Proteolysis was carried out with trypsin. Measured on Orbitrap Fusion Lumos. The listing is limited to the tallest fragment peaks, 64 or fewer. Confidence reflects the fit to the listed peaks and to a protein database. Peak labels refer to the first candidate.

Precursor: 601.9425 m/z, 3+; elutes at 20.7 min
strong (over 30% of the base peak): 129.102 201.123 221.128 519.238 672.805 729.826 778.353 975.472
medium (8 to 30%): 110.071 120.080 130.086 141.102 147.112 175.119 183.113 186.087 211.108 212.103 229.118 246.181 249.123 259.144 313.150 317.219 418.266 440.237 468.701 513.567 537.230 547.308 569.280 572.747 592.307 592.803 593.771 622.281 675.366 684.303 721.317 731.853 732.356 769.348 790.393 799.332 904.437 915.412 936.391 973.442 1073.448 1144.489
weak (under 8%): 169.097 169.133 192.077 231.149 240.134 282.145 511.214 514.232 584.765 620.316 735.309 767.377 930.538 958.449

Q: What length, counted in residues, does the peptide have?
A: It has 16 residues.

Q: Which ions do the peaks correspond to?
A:
110.071 → H immonium
120.080 → F immonium
175.119 → y(1)
183.113 → internal TV-18
201.123 → internal TV
212.103 → internal PN
221.128 → a(2)
249.123 → b(2)
313.150 → internal PNT
440.237 → y(4)
468.701 → y(8)(2+)
519.238 → y(14)(3+)
537.230 → y(9)(2+)
569.280 → y(5)
572.747 → y(10)(2+)
620.316 → internal PNTVAH
622.281 → y(11)(2+)
672.805 → y(12)(2+)
684.303 → y(6)
721.317 → y(13)-17(2+)
729.826 → y(13)(2+)
769.348 → y(14)-18(2+)
778.353 → y(14)(2+)
799.332 → y(7)
936.391 → y(8)
1073.448 → y(9)
1144.489 → y(10)

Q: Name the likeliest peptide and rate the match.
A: {"TFPNTVAHHDDEHGAR": 0.99}